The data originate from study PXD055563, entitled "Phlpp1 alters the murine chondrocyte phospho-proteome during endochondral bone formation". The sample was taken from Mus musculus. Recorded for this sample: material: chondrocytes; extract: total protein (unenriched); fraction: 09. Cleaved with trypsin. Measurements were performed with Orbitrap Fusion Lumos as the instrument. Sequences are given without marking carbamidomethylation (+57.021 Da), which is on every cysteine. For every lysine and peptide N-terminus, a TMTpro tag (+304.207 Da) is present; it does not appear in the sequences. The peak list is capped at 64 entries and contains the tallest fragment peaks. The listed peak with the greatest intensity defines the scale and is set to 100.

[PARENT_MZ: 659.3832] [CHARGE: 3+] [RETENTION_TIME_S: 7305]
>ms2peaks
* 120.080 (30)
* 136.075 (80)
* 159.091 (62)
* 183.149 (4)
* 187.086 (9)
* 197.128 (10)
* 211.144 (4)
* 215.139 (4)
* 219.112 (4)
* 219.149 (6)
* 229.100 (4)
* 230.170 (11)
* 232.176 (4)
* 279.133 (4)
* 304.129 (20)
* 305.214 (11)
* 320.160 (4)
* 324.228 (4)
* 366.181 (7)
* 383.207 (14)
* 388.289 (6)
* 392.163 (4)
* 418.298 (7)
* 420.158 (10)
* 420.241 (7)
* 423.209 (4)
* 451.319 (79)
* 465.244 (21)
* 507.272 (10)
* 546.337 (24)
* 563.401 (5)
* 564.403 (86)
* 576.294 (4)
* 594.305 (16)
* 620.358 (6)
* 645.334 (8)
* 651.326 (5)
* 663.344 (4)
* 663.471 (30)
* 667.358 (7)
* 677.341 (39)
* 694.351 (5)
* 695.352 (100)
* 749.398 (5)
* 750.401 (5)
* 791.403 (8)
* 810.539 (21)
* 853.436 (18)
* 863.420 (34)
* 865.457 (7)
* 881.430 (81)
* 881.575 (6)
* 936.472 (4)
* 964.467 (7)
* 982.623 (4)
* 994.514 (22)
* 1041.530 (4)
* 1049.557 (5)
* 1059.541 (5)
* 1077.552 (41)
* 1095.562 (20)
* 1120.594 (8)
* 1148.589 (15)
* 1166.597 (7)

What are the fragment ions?
695.352,b4
564.403,y2
881.430,b5
451.319,y1
159.091,imm(W)
1077.552,b7-H2O
677.341,b4-H2O
863.420,b5-H2O
120.080,imm(F)
663.471,y3
994.514,b6
810.539,y4
1095.562,b7
853.436,a5
594.305,b3
1148.589,b8-H2O
305.214,cleaved tag
197.128,int LT-H2O
507.272,b2
420.241,b1
1166.597,b8
667.358,a4
881.575,y5
982.623,y6
576.294,b3-H2O
215.139,int LT
320.160,int TAF
219.112,int AF

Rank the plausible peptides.
DSSTWLTAFVLK
Match probability: 0.99
Other candidates: none in contention